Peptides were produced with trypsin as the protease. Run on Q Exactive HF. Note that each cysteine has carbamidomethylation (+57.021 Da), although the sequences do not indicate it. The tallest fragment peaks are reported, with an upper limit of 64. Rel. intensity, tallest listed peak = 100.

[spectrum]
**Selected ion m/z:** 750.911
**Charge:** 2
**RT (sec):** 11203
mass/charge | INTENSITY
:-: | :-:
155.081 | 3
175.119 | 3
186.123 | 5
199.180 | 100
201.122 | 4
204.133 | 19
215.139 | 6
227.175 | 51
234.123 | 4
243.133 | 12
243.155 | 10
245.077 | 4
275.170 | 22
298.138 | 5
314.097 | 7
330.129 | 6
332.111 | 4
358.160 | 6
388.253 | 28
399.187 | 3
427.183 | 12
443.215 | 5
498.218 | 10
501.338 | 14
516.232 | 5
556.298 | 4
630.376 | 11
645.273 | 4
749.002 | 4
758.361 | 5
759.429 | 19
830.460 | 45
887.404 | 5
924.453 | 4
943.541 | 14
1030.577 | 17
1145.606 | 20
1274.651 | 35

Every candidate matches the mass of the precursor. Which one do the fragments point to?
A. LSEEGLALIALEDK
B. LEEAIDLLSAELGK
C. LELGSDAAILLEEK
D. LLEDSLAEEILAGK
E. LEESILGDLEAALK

Answer D: LLEDSLAEEILAGK.

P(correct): 0.99
Peak annotations: 186.123 (y2-H2O) | 199.180 (a2) | 201.122 (int(SL)) | 204.133 (y2) | 215.139 (int(LE-CO)) | 227.175 (b2) | 243.133 (int(LE)) | 245.077 (int(ED)) | 275.170 (y3) | 330.129 (int(AEE)) | 358.160 (int(LED)) | 388.253 (y4) | 443.215 (int(LAEE)) | 501.338 (y5) | 630.376 (y6) | 759.429 (y7) | 830.460 (y8) | 943.541 (y9) | 1030.577 (y10) | 1145.606 (y11) | 1274.651 (y12)